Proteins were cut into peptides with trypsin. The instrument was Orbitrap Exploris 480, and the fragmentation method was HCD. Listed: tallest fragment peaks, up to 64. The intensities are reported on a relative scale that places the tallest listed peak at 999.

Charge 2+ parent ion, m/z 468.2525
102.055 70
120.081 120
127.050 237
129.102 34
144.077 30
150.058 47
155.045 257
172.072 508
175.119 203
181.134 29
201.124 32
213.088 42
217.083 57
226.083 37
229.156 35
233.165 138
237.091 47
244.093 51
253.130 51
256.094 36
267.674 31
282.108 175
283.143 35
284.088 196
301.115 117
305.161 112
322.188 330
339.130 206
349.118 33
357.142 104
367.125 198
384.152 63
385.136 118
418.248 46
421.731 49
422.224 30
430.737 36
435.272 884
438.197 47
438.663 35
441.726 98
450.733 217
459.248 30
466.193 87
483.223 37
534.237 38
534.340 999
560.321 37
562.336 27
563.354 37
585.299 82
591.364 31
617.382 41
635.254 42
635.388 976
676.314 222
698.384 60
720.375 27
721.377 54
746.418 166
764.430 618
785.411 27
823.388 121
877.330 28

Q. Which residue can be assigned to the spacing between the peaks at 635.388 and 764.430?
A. That is a gap of 129.042, so it matches glutamate (E) (residue mass 129.043).

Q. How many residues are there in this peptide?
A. Its length is 8 residues.

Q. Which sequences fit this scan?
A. GNETVLFR
Confidence in the match: 0.99

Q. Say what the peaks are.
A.
- y4, 534.340
- y5, 635.388
- y3, 435.272
- y6, 764.430
- b2, 172.072
- y2, 322.188
- b2-NH3, 155.045
- y1, 175.119
- b3-NH3, 284.088
- y6-H2O, 746.418
- immonium F, 120.081
- b4-NH3, 385.136
- b3, 301.115
- y2-NH3, 305.161
- immonium E, 102.055
- b4-H2O, 384.152
- int. NE, 244.093
- y3-NH3, 418.248
- y5-H2O, 617.382
- int. NE-H2O, 226.083
- b5-H2O, 483.223
- y7-H2O++, 430.737
- int. TV, 201.124
- y4++, 267.674
- parent-H2O++, 459.248
- a2, 144.077

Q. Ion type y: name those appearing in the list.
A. y1, y2, y3, y4, y5 and y6.

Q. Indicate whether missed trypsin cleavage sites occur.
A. None present.